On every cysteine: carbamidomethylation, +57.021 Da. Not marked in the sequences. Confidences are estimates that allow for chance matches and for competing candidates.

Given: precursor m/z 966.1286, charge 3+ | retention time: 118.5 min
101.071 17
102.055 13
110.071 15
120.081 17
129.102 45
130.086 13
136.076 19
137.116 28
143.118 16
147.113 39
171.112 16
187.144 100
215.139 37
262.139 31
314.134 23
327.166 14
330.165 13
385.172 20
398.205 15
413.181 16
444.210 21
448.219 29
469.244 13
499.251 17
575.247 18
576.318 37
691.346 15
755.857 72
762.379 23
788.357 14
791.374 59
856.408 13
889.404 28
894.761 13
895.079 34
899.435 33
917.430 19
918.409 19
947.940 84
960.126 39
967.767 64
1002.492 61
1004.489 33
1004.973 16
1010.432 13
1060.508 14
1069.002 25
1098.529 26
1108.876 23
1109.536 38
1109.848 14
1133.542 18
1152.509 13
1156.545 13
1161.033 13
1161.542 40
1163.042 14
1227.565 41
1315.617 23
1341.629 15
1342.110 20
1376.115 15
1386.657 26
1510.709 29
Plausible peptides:
1) TIDNMGKEIPTDAPWEAQHADKWDK | 99%
Molecular formula: C127H190N34O42S
Error: +4.9 ppm
Taxon: Homo sapiens
Marked peaks: y_1+ = 147.11, y_2+ = 262.14, y_3+ = 448.22, y_4+ = 576.32, y_5+ = 691.35, y_6+ = 762.38, y_7+ = 899.44, y_9+ = 1098.53, y_10+ = 1227.57, y_12+ = 1510.71, y_12++ = 755.86, y_13++ = 791.37, y_16++ = 947.94, y_17++ = 1004.49, y_18++ = 1069.00, y_22+++ = 856.41, y_23++ = 1341.63, b_2+ = 215.14, b_3+ = 330.17, b_4+ = 444.21, b_5+ = 575.25, b_8+ = 889.40, b_9+ = 1002.49, b_12+ = 1315.62, b_13+ = 1386.66, b_21++ = 1161.03, y_1-H2O+ = 129.10, y_1-NH3+ = 130.09, b_21-NH3++ = 1152.51, a_2+ = 187.14, precursor-H2O+++ = 960.13, internal-PTD = 314.13, internal-PTDA = 385.17, internal-PWE = 413.18, immonium Q = 101.07, immonium E = 102.06, immonium H = 110.07

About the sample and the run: Sample species: Homo sapiens. Conditions of this sample: material: prostate tissue (FFPE radical prostatectomy); extract: whole cell protein extract, SAX fractionated; method: Super-SILAC spike-in reference, Q Exactive. Proteins were cut into peptides with trypsin. Note that fragmentation was by HCD.